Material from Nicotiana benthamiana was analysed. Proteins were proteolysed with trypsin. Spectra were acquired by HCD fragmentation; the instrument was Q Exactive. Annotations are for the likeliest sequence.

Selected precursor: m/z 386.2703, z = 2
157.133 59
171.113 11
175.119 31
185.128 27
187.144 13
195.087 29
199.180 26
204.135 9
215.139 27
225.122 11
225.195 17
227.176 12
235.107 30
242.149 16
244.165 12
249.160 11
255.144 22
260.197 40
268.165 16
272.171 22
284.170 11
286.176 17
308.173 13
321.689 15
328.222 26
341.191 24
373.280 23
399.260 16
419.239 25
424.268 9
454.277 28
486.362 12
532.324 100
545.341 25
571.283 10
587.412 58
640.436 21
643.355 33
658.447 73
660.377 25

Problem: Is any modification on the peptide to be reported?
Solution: No modification to report.

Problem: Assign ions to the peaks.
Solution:
  260.197 y2+ +LK
  373.280 y3+ +L
  486.362 y4+ +L
  587.412 y5+ +T
  658.447 y6+ +A
  185.128 b2+ +LA
  286.176 b3+ +T
  399.260 b4+ +L
  640.436 y6-H2O+
  268.165 b3-H2O+
  157.133 a2+
  328.222 internal TLL

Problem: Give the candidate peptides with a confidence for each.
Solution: LATLLLK
Confidence: very strong

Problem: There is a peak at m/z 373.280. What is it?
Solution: The ion observed at m/z 373.280 is y3+. It represents the last 3 residues (LLK), charge 1+.

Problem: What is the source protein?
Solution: Transformation/transcription domain-associated protein-like isoform X1 (LOC104219503, A0A1U7VU80, Nicotiana sylvestris), residues 1841 to 1847; number of other genes with the same peptide: 12.

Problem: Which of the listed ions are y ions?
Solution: y2, y3, y4, y5 and y6.